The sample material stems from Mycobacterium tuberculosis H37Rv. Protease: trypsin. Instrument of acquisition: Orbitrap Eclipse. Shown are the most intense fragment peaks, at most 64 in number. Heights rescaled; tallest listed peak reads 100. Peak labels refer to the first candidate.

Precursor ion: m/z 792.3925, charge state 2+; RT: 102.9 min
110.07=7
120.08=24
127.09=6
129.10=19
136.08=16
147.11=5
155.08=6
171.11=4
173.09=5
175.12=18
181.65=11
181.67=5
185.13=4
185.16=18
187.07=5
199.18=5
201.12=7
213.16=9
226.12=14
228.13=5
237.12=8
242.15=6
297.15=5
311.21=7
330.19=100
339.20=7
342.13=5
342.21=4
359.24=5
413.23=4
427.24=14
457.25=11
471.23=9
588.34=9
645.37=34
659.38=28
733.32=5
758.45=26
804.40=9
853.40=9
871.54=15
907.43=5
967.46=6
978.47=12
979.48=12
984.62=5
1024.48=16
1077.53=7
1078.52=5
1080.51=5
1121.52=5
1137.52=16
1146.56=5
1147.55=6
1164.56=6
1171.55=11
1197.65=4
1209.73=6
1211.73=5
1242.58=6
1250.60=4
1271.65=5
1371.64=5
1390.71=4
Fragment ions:
* 175.12 = y1 +R
* 359.24 = y3 +LA
* 804.40 = y7
* 967.46 = y8 +Y
* 1024.48 = y9 +G
* 1171.55 = y10 +F
* 1242.58 = y11 +A
* 1371.64 = y12 +E
* 213.16 = b2 +LV
* 342.21 = b3 +E
* 413.23 = b4 +A
* 185.16 = a2
* 120.08 = Imm-F
* 136.08 = Imm-Y
Candidates:
* LVEAFGYGWSDLAR [probable, 90%]
PTMs: none
Formula: C74H106N18O21
Calculated mass: 1582.7780 Da
Precursor error: -4.8 ppm
Cleavages seen: 8 of 13
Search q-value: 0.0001
Protein match: Adenosine deaminase (add, P63907)
Protein positions: 316-329
Measured neutral mass: 1582.770 Da
Apparently also in the isolation window: GEQLVHDGAAVSPGALLIGGTVVGR, charge 3, m/z 791.77; its peaks: b2 187.07, y6 588.34, y7 645.37, y8 758.45, y9 871.54, b10 978.47, y10 984.62, b11 1077.53, b12 1164.56, y13 1209.73